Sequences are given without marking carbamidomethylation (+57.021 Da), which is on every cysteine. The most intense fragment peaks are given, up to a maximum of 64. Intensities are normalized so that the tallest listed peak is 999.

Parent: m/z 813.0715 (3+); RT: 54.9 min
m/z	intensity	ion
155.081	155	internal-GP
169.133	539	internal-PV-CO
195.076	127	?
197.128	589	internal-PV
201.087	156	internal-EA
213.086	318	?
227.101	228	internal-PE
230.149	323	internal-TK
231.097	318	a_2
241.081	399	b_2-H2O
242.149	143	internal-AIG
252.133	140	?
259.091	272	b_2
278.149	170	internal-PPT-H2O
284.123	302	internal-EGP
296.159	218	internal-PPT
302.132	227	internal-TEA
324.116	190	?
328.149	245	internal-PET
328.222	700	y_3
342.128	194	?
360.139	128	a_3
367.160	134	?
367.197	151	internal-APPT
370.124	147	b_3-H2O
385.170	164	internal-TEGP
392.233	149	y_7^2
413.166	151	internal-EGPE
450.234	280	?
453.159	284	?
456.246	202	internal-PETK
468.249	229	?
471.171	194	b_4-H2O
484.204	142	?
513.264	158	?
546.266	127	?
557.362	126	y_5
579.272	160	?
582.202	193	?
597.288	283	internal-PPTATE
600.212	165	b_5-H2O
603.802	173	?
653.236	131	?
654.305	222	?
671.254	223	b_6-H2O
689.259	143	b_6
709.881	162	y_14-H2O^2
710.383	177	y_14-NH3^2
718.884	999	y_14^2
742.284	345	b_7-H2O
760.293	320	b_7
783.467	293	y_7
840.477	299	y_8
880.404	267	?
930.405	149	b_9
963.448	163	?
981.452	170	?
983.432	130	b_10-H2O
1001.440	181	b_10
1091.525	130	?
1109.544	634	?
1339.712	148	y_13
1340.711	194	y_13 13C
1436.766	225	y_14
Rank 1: EEETEAAIGAPPTATEGPETKPVL
P(correct): 0.90
Formula: C105H169N25O41 | Calculated mass: 2436.1908 Da | Error: +0.8 ppm | Cleavages seen: 10 of 23 | Protein: Transcription intermediary factor 1-beta (TRIM28, Q13263) | Residues: 555-578 | Observed mass: 2436.193 Da

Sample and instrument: Taxonomy: Homo sapiens. Recorded for this sample: strain: HEK-293; material: cells; method: Q Exactive shotgun LC-MS/MS. The spectra were recorded with HCD fragmentation.